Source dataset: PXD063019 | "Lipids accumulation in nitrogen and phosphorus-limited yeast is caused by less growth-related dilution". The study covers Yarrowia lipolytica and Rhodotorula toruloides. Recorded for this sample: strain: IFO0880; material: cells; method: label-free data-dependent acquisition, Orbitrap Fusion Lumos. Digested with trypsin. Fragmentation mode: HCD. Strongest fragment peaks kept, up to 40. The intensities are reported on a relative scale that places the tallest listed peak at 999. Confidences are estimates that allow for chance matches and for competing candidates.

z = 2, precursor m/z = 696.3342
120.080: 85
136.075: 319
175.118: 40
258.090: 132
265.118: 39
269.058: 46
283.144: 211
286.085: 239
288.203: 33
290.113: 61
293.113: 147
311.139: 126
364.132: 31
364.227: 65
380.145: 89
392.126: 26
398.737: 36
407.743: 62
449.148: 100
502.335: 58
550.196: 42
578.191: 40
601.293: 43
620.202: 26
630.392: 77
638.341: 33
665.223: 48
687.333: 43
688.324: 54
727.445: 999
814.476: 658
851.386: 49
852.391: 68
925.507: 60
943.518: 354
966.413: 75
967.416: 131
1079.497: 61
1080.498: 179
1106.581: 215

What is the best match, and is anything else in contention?
1) GC(nem)YESPGATILR (99%)

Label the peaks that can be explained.
727.445,y7+
814.476,y8+
943.518,y9+
136.075,imm. Y
286.085,b2+
1106.581,y10+
293.113,YE internal
258.090,a2+
449.148,b3+
380.145,YES internal
630.392,y6+
364.227,y7++
407.743,y8++
925.507,y9-H2O+
502.335,y4+
665.223,b5+
687.333,prec-H2O++
550.196,a4+
175.118,y1+
578.191,b4+
265.118,YE-CO internal
398.737,y8-H2O++
288.203,y2+
364.132,C(nem)Y-CO internal
392.126,C(nem)Y internal

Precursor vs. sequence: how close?
Calculation gives m/z 696.3348, hence an error of -0.9 ppm.

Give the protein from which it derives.
Argininosuccinate synthase (RHTO0S_04e10814g, A0A061AQK2, Rhodotorula toruloides), residues 295 to 306 (not unique: other genes encoding it, 2).

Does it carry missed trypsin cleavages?
No site was missed.